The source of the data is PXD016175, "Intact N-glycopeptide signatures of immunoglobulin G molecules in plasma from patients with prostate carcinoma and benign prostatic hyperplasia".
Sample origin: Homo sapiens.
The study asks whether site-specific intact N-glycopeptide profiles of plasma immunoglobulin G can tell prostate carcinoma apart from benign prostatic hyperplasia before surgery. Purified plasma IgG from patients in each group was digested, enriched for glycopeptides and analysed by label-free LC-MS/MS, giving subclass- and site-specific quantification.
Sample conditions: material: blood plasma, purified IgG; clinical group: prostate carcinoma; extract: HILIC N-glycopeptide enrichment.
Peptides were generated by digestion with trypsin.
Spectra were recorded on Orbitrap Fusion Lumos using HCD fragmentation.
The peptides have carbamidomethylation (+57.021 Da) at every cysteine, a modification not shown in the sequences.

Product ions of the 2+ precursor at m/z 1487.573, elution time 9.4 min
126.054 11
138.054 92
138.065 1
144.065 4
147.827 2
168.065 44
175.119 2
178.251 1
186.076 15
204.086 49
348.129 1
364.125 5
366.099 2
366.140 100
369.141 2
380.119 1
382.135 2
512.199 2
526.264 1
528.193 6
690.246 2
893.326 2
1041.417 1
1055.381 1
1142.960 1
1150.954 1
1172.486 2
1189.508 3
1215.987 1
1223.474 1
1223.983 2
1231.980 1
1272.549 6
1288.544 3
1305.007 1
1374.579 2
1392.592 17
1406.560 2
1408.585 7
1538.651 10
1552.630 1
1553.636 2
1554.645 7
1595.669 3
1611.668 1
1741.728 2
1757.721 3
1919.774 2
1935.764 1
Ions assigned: ox HexNAc fragment 138.05, ox HexNAc fragment 144.07, ox HexNAc-2H2O 168.07, y1 175.12, ox HexNAc-H2O 186.08, ox HexNAc 204.09, ox HexHexNAc 366.14, b3-H2O 369.14, y4 526.26, ox Hex2HexNAc 528.19, Y5^2+ 1041.42, Y0 1189.51, Y1 1392.59, Y2 1595.67, Y3 1757.72, Y4 1919.77
Best candidate: EEQYNSTYR, glycosylated (about 1785 Da of glycan, composition uncertain)
Reliability: 0.90
Neutral mass: 2973.131 Da